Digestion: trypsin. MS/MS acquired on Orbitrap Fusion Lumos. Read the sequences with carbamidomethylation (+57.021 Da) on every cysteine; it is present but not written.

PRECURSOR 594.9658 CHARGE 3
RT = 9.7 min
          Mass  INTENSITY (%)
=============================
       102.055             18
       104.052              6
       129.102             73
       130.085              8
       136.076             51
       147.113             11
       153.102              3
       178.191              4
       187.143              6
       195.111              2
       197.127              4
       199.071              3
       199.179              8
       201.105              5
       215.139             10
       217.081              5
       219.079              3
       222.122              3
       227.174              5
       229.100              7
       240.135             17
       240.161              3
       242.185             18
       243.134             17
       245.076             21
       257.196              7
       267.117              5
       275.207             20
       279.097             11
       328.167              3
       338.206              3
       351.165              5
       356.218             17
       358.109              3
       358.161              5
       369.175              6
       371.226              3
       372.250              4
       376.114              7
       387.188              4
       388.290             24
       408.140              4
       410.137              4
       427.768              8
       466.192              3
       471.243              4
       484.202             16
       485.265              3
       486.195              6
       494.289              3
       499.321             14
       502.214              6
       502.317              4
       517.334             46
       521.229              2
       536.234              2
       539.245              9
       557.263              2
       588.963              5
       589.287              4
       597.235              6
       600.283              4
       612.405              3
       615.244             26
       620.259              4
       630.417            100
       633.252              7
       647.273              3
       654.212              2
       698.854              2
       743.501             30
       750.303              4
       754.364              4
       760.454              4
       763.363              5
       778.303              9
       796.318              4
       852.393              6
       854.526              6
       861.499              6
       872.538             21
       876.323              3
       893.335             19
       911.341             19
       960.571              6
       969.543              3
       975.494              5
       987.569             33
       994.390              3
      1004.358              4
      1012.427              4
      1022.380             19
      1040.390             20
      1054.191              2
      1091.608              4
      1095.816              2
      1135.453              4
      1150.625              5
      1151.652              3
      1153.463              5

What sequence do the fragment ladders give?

For the precursor at m/z 594.9658 in charge state 3+, the neutral mass is 1781.876 Da.

Take water plus a proton (19.018) as the start and read the y series from the C-terminus:
y1 147.113: +128.095 = K
y2 275.207: +128.094 = K
y3 388.290: +113.083 = L/I
y4 517.334: +129.044 = E
y5 630.417: +113.083 = L/I
y6 743.501: +113.084 = L/I
y7 872.538: +129.037 = E
y8 987.569: +115.031 = D
y9 1150.625: +163.056 = Y
Going from the last y ion to the whole peptide (MH+): 632.26 = an unread stretch

b series from the N-terminal end, starting value H+ (1.007):
b 387.188: +386.181 = an unread stretch
b 502.214: +115.026 = D
b 633.252: +131.038 = M
b 796.318: +163.066 = Y
b 911.341: +115.023 = D
b 1040.390: +129.049 = E
b 1153.463: +113.073 = L/I

The steps fix [gap 386.181]DMYDELLELKK, where a mass stands for residues that they leave open. Leu and Ile weigh the same, so both are written L.

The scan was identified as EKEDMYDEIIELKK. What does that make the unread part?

386.181: EKE, 386.180 by calculation
The whole peptide comes to 1781.876 Da, against 1781.876 measured.

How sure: 99%
Peak labels: 147.113 y1 +K, 275.207 y2 +K, 388.290 y3 +L, 517.334 y4 +E, 630.417 y5 +I, 743.501 y6 +I, 372.250 y6^2, 872.538 y7 +E, 987.569 y8 +D, 494.289 y8^2, 1150.625 y9 +Y, 698.854 y11^2 +DM, 387.188 b3 +EKE, 502.214 b4 +D, 633.252 b5 +M, 796.318 b6 +Y, 911.341 b7 +D, 1040.390 b8 +E, 1153.463 b9 +I, 129.102 y1-18, 130.085 y1-17, 257.196 y2-18, 499.321 y4-18, 612.405 y5-18, 854.526 y7-18, 427.768 y7-18^2, 754.364 y12-18^2, 240.135 b2-18, 369.175 b3-18, 484.202 b4-18, 615.244 b5-18, 778.303 b6-18, 893.335 b7-18, 1022.380 b8-18, 1135.453 b9-18, 102.055 a1, 588.963 p-18^3, 589.287 p-17^3, 199.179 internal II-28, 215.139 internal EI-28, 217.081 internal ED-28, 227.174 internal II, 242.185 internal LK, 243.134 internal EI, 245.076 internal ED, 279.097 internal YD, 338.206 internal EII-18, 356.218 internal EII, 358.109 internal EDM-18, 358.161 internal DEI, 371.226 internal ELK, 376.114 internal EDM, 408.140 internal YDE, 410.137 internal DMY, 471.243 internal DEII, 104.052 M immonium, 136.076 Y immonium